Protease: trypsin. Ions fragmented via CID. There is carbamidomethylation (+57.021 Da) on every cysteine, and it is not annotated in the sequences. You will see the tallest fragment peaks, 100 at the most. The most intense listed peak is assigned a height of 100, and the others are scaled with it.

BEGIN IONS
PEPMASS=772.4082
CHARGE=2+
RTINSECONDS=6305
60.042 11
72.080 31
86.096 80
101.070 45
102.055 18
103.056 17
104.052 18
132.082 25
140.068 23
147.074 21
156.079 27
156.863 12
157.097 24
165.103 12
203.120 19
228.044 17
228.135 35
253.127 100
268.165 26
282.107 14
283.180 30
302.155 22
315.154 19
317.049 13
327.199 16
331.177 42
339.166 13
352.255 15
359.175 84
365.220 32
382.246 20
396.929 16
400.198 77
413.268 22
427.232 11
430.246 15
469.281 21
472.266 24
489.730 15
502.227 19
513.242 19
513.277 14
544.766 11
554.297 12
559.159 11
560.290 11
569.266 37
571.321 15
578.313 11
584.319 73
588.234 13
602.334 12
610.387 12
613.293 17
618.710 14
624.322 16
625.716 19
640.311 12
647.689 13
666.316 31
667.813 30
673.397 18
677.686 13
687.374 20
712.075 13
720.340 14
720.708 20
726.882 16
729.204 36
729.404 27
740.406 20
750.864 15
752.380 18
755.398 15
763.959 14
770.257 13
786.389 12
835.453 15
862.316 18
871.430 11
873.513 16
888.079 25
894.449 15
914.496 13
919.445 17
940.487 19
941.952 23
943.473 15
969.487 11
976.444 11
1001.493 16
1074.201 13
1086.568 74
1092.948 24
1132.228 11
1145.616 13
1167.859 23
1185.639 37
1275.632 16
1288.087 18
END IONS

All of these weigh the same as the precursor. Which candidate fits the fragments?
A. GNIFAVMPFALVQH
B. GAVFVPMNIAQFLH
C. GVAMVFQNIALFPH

C, which is GVAMVFQNIALFPH. Counting the matched b and y ions gives 2 for A, 4 for B and 10 for C.

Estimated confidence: 99%
Peak assignments: 253.127 is y2, 359.175 is b4, 86.096 is Imm-L/I, 400.198 is y3, 1086.568 is y9, 584.319 is y5, 101.070 is Imm-Q, 331.177 is a4, 1185.639 is y10, 228.135 is b3, 72.080 is Imm-V, 156.079 is y1, 157.097 is b2, 302.155 is int. VAM, 104.052 is Imm-M, 943.473 is b9-NH3, 513.277 is y4, 427.232 is int. QNIA